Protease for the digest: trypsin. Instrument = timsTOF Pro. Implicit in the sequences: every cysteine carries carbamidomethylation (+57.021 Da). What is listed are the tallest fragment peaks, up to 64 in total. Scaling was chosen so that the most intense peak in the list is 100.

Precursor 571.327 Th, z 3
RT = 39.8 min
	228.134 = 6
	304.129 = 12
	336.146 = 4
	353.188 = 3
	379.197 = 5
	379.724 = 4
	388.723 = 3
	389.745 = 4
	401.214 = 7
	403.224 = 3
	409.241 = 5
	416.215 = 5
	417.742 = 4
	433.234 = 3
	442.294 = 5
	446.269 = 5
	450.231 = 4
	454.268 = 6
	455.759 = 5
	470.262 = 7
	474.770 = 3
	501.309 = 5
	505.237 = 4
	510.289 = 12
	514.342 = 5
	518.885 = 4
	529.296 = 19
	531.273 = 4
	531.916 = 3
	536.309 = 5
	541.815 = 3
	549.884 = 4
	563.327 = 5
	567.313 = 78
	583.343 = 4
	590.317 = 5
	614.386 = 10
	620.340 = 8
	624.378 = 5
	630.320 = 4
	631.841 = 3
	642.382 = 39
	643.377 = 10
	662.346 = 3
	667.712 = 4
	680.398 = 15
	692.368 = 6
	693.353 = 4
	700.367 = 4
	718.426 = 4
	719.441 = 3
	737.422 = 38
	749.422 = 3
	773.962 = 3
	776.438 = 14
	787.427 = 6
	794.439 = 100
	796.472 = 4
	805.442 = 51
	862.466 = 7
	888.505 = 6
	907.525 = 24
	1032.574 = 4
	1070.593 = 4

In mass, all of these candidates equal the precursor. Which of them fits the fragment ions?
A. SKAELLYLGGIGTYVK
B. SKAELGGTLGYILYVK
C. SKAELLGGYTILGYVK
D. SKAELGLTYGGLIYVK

SKAELLYLGGIGTYVK, listed as A.

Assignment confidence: high
Fragment annotation: 228.13 [internal LGG], 388.72 [y8-H2O²⁺], 403.22 [b7²⁺], 409.24 [y3], 416.22 [b4], 454.27 [y9²⁺], 510.29 [y4], 529.30 [b5], 567.31 [y5], 583.34 [y11-H2O²⁺], 614.39 [a6], 624.38 [b6-H2O], 642.38 [b6], 680.40 [y6], 737.42 [y7], 776.44 [y8-H2O], 787.43 [b7-H2O], 794.44 [y8], 805.44 [b7], 907.53 [y9], 1032.57 [b10], 1070.59 [y10]